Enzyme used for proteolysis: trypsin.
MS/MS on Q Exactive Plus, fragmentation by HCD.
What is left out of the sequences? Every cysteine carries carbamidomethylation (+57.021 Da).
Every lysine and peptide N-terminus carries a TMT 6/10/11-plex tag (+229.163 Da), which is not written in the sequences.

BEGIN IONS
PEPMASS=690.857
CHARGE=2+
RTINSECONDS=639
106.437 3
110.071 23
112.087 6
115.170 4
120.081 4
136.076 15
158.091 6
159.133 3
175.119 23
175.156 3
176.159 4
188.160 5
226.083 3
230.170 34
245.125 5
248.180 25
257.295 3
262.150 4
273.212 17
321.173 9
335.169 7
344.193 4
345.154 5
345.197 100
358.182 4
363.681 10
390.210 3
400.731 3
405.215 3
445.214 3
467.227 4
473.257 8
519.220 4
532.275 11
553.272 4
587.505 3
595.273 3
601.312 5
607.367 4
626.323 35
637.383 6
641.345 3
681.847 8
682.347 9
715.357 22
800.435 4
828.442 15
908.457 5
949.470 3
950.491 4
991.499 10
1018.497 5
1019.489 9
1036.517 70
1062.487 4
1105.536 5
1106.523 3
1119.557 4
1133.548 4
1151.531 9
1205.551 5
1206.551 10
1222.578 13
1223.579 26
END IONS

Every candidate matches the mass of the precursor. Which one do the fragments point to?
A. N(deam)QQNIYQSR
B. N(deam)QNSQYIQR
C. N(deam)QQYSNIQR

Option A, N(deam)QQNIYQSR. The number of matched b and y ions is 13 for A, 5 for B and 6 for C.

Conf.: almost certain
Annotation:
mz,ion
345.20,b1+
1036.52,y8+
230.17,intact tag
175.12,y1+
715.36,b4+
828.44,b5+
136.08,immonium Y
991.50,b6+
682.35,prec-NH3++
1019.49,y8-NH3+
681.85,prec-H2O++
473.26,b2+
112.09,immonium R-NH3
158.09,y1-NH3+
1018.50,y8-H2O+
908.46,y7+
245.13,y2-NH3+
601.31,b3+
553.27,y4+
262.15,y2+
1119.56,b7+
390.21,y3+
405.22,internal-IYQ